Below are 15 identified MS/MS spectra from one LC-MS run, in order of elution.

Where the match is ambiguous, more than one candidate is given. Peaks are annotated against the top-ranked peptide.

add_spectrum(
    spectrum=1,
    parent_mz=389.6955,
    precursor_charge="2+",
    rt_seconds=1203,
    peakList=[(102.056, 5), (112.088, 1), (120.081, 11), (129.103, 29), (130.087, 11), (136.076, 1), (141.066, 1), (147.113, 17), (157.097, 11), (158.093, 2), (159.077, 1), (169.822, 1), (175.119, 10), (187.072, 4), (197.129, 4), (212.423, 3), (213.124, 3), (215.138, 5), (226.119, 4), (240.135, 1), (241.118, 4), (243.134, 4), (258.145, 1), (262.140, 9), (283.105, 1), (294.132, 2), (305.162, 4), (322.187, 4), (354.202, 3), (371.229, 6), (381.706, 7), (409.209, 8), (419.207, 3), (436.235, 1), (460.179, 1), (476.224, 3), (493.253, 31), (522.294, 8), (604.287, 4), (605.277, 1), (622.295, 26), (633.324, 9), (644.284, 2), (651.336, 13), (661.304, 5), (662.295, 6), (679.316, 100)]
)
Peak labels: imm(E) 102.056; imm(R-NH3) 112.088; imm(F) 120.081; a2 129.103; b2 157.097; y1-NH3 158.093; int GE-CO 159.077; y1 175.119; int GE 187.072; a3 258.145; y2-NH3 305.162; y2 322.187; y3-NH3 419.207; y3 436.235; y4-NH3 476.224; y4 493.253; y5-H2O 604.287; y5 622.295; y6-H2O 661.304; y6-NH3 662.295; y6 679.316
Peptide: VGEGNFR [confident]

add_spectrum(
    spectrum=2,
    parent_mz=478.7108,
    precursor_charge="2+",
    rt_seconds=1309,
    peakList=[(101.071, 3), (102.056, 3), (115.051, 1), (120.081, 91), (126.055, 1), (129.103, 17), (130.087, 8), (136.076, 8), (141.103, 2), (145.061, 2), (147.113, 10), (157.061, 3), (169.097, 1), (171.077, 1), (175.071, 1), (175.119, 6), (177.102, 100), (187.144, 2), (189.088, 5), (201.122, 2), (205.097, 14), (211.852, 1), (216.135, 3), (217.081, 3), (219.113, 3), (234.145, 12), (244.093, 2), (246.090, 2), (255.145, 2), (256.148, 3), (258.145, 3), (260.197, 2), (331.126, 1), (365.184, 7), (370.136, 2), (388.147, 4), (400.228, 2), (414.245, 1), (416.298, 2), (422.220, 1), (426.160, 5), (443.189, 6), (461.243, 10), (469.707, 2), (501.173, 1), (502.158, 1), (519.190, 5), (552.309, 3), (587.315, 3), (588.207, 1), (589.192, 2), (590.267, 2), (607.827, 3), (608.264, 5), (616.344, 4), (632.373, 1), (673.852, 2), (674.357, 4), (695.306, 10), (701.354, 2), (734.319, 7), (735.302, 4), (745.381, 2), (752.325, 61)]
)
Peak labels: imm(E) 102.056; imm(F) 120.081; y1-H2O 129.103; y1-NH3 130.087; int GS 145.061; y1 147.113; a2 177.102; int SE-CO 189.088; b2 205.097; y2-H2O 216.135; int SE 217.081; y2 234.145; int EN 244.093; int NM 246.090; int SEN 331.126; y3 365.184; int GSEN 388.147; precursor-H2O^2+ 469.707; y5-H2O 590.267; y6 695.306; y7-H2O 734.319; y7-NH3 735.302; y7 752.325
Peptide: GFGSENMSK [confident]

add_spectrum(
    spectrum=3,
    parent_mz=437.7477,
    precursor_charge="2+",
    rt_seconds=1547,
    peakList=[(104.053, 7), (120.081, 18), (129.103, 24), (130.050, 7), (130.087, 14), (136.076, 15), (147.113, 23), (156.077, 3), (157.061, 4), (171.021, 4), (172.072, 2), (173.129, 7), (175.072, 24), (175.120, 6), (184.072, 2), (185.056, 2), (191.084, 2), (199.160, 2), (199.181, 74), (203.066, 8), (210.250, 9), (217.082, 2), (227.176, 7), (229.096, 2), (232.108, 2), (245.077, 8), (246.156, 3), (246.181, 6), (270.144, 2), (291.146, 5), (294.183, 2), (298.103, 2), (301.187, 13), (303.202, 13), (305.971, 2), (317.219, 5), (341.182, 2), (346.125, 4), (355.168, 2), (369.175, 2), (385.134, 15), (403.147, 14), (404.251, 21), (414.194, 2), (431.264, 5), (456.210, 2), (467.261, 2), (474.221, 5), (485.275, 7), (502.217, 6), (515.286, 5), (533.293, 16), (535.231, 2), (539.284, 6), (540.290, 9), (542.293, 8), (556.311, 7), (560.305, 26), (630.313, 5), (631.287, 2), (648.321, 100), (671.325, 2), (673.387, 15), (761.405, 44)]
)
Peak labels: y1-H2O 129.103; y1-NH3 130.087; y1 147.113; a2 199.181; int DE-CO 217.082; b2 227.176; int DE 245.077; y2 246.181; y3 303.202; int DET 346.125; int DETG 403.147; y4 404.251; y5-H2O 515.286; y5 533.293; y6-H2O 630.313; y6 648.321; y7 761.405
Peptide: IIDETGVK [confident]

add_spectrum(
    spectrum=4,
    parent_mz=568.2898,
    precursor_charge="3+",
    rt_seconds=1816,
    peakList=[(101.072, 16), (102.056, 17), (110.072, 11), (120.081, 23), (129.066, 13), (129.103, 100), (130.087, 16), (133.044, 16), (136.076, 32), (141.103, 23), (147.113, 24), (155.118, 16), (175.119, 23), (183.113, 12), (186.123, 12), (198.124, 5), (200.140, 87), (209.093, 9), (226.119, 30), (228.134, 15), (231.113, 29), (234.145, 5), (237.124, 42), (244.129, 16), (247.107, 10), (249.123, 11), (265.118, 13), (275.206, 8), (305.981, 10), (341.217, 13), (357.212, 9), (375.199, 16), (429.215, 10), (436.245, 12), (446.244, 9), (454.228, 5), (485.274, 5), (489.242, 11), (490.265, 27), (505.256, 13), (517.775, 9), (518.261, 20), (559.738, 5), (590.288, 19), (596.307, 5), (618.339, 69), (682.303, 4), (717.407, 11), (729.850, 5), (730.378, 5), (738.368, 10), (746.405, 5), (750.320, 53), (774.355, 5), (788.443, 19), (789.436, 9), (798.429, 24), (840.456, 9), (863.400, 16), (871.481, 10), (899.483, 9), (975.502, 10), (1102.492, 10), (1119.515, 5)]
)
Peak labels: imm(Q) 101.072; y1-H2O 129.103; y1-NH3 130.087; imm(C(cam)) 133.044; y1 147.113; a2 200.140; b2 228.134; y2-NH3 244.129; int IDK 357.212; y3 375.199; b4-NH3 454.228; int DKIQ 485.274; y4 489.242; y5 590.288; y12-NH3^2+ 729.850; y12^2+ 738.368; y6 750.320; b7 840.456; y7 863.400; y9-NH3 1102.492; y9 1119.515
Peptide: NIDKIQQIC[Carbamidomethyl]TNNNK [confident]

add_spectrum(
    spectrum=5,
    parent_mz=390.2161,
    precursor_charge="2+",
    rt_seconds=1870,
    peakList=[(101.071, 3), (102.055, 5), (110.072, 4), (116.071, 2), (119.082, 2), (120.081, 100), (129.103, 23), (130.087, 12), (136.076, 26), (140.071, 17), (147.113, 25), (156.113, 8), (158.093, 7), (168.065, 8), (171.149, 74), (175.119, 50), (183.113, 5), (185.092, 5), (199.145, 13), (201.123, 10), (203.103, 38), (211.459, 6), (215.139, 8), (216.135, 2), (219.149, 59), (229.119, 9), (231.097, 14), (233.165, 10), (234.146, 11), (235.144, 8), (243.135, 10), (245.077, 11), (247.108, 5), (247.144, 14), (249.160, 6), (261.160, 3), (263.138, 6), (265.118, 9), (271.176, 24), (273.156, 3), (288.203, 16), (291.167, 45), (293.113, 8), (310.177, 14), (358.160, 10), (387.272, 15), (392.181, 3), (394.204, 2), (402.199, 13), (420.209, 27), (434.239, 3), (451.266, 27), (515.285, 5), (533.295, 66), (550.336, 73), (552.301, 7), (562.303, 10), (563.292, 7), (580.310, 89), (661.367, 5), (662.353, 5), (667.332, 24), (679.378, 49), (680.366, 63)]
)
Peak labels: imm(E) 102.055; imm(F) 120.081; y1-H2O 129.103; y1-NH3 130.087; y1 147.113; y2-H2O 216.135; a2 219.149; y2 234.146; b2 247.144; y3-H2O 273.156; y3 291.167; y4-H2O 402.199; y4 420.209; y5-H2O 515.285; y5 533.295; y6-H2O 662.353; y6 680.366
Peptide: VFLEGSK [probable]

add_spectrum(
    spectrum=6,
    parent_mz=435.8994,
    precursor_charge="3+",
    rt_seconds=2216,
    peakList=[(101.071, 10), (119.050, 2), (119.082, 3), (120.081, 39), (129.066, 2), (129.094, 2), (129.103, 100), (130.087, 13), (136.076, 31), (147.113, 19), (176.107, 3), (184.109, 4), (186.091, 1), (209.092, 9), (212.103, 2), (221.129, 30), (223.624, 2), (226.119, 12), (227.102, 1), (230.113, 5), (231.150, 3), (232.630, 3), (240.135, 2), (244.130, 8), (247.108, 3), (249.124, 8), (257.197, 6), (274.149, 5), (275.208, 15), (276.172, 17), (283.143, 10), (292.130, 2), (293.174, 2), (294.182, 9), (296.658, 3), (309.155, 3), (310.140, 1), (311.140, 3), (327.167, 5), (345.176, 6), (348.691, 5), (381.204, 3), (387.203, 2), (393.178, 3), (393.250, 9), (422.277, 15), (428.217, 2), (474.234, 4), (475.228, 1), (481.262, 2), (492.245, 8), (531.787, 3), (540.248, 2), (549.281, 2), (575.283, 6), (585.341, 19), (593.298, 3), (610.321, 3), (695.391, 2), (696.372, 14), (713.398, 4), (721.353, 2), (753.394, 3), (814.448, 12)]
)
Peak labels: imm(Q) 101.071; imm(F) 120.081; y1-H2O 129.103; y1-NH3 130.087; imm(Y) 136.076; y1 147.113; int TQ-H2O 212.103; int TF-CO 221.129; b2-H2O 226.119; b2-NH3 227.102; int TQ 230.113; b2 244.130; int TF 249.124; y2-H2O 257.197; y2 275.208; int FK 276.172; int YF-CO 283.143; int QY 292.130; y4^2+ 293.174; int YF 311.140; b3-H2O 327.167; b3 345.176; y5-NH3^2+ 348.691; int TQY 393.178; y3 422.277; b4-H2O 474.234; y7^2+ 481.262; b4 492.245; y8^2+ 531.787; int FTQY 540.248; b5-H2O 575.283; y4 585.341; b5 593.298; y5-NH3 696.372; y5 713.398; b6 721.353; y6 814.448
Peptide: DKTFTQYFKK [confident]

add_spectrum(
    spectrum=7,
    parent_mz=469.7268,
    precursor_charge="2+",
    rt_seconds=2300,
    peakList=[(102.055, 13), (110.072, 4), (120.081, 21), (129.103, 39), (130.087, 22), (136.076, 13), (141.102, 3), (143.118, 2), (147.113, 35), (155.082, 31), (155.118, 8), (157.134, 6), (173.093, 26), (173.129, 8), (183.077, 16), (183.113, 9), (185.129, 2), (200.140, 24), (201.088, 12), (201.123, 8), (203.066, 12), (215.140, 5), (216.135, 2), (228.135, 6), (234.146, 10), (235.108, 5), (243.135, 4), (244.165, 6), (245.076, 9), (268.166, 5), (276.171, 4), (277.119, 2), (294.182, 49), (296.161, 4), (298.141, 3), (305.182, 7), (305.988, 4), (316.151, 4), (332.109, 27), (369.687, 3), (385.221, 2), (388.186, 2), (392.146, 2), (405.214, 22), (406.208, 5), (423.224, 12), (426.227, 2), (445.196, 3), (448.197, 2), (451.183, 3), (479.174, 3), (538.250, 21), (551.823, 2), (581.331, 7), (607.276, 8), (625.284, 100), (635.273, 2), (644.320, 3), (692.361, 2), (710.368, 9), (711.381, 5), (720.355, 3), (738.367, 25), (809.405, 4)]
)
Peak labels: a1 102.055; imm(F) 120.081; y1-H2O 129.103; y1-NH3 130.087; y1 147.113; int AL-CO 157.134; a2 173.093; int LS-CO 173.129; b2-H2O 183.077; int LS-H2O 183.113; int AL 185.129; b2 201.088; int LS 201.123; int SD 203.066; int DE 245.076; y2-H2O 276.171; int EF 277.119; y2 294.182; b3-H2O 296.161; int LSD-H2O 298.141; int LSD 316.151; int SDE 332.109; y6^2+ 369.687; int DEF 392.146; y3-H2O 405.214; y3 423.224; int LSDE 445.196; y4 538.250; y5-H2O 607.276; y5 625.284; y6-H2O 720.355; y6 738.367; y7 809.405
Peptide: EALSDEFK [confident]

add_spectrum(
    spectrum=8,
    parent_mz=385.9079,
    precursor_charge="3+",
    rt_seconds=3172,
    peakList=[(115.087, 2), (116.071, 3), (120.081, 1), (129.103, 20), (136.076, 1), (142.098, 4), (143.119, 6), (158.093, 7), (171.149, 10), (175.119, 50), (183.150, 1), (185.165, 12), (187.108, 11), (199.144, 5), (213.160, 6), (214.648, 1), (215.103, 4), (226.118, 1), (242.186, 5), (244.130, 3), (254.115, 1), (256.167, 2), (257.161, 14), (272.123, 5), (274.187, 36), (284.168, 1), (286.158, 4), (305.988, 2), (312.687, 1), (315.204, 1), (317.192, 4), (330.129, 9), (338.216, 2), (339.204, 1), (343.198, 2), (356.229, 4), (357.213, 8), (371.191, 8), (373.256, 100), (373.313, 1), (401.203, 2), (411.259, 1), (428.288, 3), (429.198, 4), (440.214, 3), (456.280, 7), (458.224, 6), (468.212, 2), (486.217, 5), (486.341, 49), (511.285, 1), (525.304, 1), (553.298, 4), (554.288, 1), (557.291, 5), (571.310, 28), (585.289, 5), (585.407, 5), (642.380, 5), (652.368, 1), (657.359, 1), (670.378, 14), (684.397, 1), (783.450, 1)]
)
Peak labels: y1-NH3 158.093; int VV-CO 171.149; y1 175.119; int VL-CO 185.165; int DV-CO 187.108; int VV 199.144; int VL 213.160; int DV 215.103; b2 242.186; int KD 244.130; y2-NH3 257.161; y2 274.187; b5^2+ 286.158; int DVD 330.129; b3-H2O 339.204; int KDV 343.198; y3-NH3 356.229; b3 357.213; y3 373.256; a4 428.288; int DVDV 429.198; b4 456.280; int KDVD 458.224; y4 486.341; b5-H2O 553.298; b5-NH3 554.288; b5 571.310; y5 585.407; a6 642.380; b6-H2O 652.368; b6 670.378
Peptide: LKDVDVLVVR [confident]

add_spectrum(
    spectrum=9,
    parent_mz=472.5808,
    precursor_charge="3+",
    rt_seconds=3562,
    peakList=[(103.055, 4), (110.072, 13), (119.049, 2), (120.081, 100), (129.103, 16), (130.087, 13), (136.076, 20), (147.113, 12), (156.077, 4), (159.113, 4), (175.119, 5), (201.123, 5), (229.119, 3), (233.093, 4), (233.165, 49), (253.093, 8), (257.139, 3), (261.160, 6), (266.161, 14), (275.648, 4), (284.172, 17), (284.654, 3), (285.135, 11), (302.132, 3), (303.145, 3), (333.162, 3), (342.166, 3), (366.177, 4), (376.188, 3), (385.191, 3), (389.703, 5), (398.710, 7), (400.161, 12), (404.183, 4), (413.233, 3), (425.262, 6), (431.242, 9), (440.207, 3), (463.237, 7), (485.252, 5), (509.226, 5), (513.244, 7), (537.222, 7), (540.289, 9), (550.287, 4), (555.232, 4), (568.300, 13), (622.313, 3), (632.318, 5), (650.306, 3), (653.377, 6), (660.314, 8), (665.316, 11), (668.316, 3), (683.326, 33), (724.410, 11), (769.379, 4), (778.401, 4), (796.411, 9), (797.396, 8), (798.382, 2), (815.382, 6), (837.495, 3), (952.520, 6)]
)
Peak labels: imm(H) 110.072; imm(Y) 136.076; y1 175.119; y3 425.262; y4 540.289; y5 653.377; y6 724.410; y7 837.495; y8 952.520
Peptide: YNSVDIAIDLHR [probable]

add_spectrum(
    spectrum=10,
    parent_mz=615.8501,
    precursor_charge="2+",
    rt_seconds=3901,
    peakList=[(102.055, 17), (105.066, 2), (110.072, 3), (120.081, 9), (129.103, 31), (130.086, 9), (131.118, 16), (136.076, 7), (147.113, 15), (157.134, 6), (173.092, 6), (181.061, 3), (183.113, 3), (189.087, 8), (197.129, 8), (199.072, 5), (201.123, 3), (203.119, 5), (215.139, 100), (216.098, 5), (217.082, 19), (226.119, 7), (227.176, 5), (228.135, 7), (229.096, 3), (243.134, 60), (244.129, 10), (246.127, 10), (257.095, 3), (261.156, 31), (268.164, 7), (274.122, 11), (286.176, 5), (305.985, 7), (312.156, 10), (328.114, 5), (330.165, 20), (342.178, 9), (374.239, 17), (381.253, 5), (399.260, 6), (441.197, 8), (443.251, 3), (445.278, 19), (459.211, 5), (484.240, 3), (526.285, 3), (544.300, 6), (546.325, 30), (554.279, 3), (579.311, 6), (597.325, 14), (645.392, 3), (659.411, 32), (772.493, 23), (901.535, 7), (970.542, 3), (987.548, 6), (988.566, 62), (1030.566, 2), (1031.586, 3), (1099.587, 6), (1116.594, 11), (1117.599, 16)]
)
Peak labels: imm(E) 102.055; y1-H2O 129.103; y1-NH3 130.086; y1 147.113; int TA 173.092; int ES-CO 189.087; int ES-H2O 199.072; a2 215.139; int ES 217.082; int LL 227.176; int IN 228.135; b2 243.134; y2-NH3 244.129; y2 261.156; int LTA-H2O 268.164; int LTA 286.176; b3-H2O 312.156; b3 330.165; y3 374.239; int LLTA 399.260; b4-H2O 441.197; int SELL 443.251; y4 445.278; b4 459.211; y5 546.325; b5-H2O 554.279; y6 659.411; y7 772.493; y8 901.535; b9 970.542; y9 988.566; y10-H2O 1099.587; y10 1117.599
Peptide: LESELLTAINK [confident]

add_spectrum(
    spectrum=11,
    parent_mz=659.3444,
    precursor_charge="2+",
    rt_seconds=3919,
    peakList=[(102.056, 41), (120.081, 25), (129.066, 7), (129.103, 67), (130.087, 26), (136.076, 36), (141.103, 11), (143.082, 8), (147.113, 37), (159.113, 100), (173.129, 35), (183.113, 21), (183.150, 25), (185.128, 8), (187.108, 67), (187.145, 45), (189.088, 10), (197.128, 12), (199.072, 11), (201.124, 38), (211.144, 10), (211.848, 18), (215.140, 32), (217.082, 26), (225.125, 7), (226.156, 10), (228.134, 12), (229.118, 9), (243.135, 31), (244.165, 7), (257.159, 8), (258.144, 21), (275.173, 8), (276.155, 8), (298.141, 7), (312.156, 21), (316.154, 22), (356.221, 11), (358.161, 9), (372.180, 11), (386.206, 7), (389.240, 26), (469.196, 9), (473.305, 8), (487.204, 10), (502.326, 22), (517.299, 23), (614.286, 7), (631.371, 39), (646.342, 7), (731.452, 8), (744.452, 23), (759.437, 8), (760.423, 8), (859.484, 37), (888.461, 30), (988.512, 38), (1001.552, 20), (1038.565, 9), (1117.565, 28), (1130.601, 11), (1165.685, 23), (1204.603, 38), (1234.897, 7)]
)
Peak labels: imm(E) 102.056; y1-H2O 129.103; y1-NH3 130.087; y1 147.113; a2 173.129; b2-H2O 183.113; b2 201.124; y2-H2O 258.144; y2 276.155; b3-H2O 312.156; int IEI 356.221; int EDI 358.161; y3 389.240; int EEDI 487.204; y4 502.326; y5 631.371; y6 744.452; y7 859.484; y8 988.512; y9 1117.565; y10 1204.603
Peptide: LSEEDIEILEK [confident]

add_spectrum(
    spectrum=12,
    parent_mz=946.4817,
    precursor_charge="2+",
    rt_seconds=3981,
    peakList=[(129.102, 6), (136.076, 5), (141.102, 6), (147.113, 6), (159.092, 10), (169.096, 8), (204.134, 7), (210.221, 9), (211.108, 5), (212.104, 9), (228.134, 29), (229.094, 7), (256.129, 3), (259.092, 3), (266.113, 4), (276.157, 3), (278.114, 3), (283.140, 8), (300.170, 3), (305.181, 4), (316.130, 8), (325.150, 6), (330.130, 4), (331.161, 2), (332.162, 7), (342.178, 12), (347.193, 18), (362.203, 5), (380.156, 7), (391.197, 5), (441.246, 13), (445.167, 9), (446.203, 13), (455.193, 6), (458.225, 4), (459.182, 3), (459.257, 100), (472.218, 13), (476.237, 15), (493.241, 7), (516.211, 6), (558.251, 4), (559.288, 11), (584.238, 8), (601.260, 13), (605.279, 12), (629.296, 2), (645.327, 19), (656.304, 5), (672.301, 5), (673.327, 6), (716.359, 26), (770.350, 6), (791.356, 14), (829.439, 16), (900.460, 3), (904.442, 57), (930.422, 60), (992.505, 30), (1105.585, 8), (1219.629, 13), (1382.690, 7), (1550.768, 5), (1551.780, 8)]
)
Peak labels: y1-H2O 129.102; imm(Y) 136.076; int PA-CO 141.102; y1 147.113; int PA 169.096; y2 204.134; b2-NH3 211.108; int NP 212.104; b2 228.134; int NN 229.094; int PGT 256.129; int YN 278.114; int NPA 283.140; y3 305.181; b3-NH3 325.150; int PAY 332.162; b3 342.178; y4 362.203; int YNI 391.197; y5-H2O 441.246; int NPAY 446.203; y5 459.257; b5-NH3 493.241; int PAYNI 559.288; y7 645.327; b6-NH3 656.304; b6 673.327; y8 716.359; b7-NH3 770.350; y9 829.439; b8 900.460; y10 992.505; y11 1105.585; y12 1219.629; y13 1382.690; y15 1550.768; y15 iso1 1551.780
Peptide: INNPAYNIYIAGEPGTGK [confident]

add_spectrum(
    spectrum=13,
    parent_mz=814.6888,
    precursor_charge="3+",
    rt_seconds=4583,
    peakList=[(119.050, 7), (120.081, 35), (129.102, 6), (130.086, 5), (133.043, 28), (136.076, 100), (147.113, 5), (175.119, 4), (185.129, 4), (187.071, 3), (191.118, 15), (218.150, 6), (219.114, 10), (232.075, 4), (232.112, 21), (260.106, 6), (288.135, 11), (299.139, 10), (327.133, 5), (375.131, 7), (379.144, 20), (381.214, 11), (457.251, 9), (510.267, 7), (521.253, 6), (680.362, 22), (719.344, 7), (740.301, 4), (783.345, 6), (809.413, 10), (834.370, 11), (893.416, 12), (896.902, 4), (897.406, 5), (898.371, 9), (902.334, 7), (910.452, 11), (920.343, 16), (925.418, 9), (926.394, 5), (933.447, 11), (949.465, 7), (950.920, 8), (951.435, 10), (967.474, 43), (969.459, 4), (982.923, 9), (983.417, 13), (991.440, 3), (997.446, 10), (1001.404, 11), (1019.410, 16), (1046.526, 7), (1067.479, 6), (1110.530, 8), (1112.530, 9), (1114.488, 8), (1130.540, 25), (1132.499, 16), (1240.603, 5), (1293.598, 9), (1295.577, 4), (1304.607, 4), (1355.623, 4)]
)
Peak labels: imm(F) 120.081; imm(C(cam)) 133.043; y1 175.119; a2 191.118; b2 219.114; int C[Carbamidomethyl]VD 375.131; b3 379.144; y4-CH4SO 457.251; y4 521.253; y6-CH4SO 719.344; y6 783.345; y7-CH4SO 834.370; y16-CH4SO^2+ 893.416; y15^2+ 896.902; y15^2+ iso1 897.406; y7 898.371; y16^2+ 925.418; y8-CH4SO 933.447; y17^2+ 982.923; y17^2+ iso1 983.417; y8 997.446; y9-CH4SO 1046.526; y9 1110.530; y11-CH4SO 1240.603; y11 1304.607
Peptide: FAC[Carbamidomethyl]VDGPEFDGHLVDFDQAM[Oxidation]R [confident]

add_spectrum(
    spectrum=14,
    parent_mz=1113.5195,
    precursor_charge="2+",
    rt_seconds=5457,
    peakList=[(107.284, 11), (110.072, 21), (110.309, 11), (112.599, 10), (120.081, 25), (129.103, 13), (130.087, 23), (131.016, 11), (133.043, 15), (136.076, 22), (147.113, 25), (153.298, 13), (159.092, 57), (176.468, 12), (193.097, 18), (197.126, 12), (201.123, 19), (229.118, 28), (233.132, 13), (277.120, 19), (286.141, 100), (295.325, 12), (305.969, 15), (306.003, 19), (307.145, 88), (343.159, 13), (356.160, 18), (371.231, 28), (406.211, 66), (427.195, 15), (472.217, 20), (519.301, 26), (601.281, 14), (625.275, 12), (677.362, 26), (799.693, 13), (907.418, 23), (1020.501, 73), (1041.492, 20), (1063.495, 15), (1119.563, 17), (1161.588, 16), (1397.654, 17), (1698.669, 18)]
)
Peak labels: y1-H2O 129.103; y1-NH3 130.087; imm(C(cam)) 133.043; imm(Y) 136.076; y1 147.113; imm(W) 159.092; int DL-CO 201.123; int DL 229.118; b3 286.141; y2 307.145; int SAIV 371.231; y3 406.211; int GDLW 472.217; y4 519.301; y6 677.362; y8 907.418; y9 1020.501; y10 1119.563; y12 1397.654
Peptide: IGDLWEDDYVLDDSAIVC[Carbamidomethyl]K [confident]

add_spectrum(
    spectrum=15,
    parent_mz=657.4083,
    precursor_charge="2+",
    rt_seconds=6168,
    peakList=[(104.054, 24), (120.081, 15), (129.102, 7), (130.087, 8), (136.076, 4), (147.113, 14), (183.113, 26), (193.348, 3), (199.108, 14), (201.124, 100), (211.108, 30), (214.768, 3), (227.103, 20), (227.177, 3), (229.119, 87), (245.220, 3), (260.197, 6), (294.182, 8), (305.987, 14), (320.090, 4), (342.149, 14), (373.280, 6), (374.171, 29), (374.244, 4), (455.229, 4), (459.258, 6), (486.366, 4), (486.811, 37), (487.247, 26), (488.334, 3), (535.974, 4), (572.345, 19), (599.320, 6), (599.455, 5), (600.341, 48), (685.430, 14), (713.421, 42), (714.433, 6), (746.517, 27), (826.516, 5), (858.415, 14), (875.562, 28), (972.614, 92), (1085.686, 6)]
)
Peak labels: imm(F) 120.081; y1-H2O 129.102; y1-NH3 130.087; y1 147.113; int PE-CO 199.108; a2 201.124; b2-H2O 211.108; int PE 227.103; int LL 227.177; b2 229.119; y2 260.197; y3 373.280; int PEF 374.171; int FLL 374.244; y4 486.366; y8^2+ 486.811; y5 599.455; int PEFLL 600.341; int PEFLLL 713.421; y6 746.517; y7 875.562; y8 972.614
Peptide: EVIPEFLLLLK [confident]

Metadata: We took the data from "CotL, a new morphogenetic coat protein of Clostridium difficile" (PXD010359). The origin of the sample is Clostridioides difficile 630. The study characterises CotL, a spore coat protein of Clostridioides difficile needed for assembly of the spore coat and exosporium. Shotgun proteomics of purified spores was used to identify spore proteins. Only one run, from strain 630 spores, is deposited here. Sample conditions: strain: 630; material: spores; extract: total spore proteins, urea 8 M. Digestion protease: trypsin. Instrument: Q Exactive HF, HCD.